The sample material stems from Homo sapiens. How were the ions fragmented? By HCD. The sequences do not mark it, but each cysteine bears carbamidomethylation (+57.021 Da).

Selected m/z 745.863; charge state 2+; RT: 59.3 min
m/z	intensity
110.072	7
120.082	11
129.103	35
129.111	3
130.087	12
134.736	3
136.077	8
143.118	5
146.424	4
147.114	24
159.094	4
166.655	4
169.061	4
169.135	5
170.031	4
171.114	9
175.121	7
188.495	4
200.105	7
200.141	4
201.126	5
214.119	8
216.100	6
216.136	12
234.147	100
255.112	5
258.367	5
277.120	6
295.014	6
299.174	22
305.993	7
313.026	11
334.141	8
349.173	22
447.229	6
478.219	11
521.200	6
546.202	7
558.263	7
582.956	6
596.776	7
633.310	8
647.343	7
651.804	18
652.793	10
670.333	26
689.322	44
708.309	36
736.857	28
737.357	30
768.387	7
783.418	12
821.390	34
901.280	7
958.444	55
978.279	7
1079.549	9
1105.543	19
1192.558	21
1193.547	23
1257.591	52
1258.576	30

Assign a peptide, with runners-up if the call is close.
#1 LGQSFHLTEEDSK (prob. 99%)

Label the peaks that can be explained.
234.147	y2
958.444	y8
1257.591	b11
689.322	y12++
708.309	y6
129.103	y1-H2O
821.390	y7
737.357	parent-NH3++
736.857	parent-H2O++
670.333	b6
147.114	y1
349.173	y3
299.174	b3
1192.558	y10
651.804	y11-H2O++
783.418	b7
130.087	y1-NH3
216.136	y2-H2O
120.082	imm. F
478.219	y4
171.114	b2
596.776	y10++
110.072	imm. H
216.100	internal QS
143.118	a2

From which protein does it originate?
NBAS subunit of NRZ tethering complex (NBAS, A2RRP1), residues 2113 to 2125.

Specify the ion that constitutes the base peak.
mz=234.147; ion=y2; description=the last 2 residues (SK), charge 1+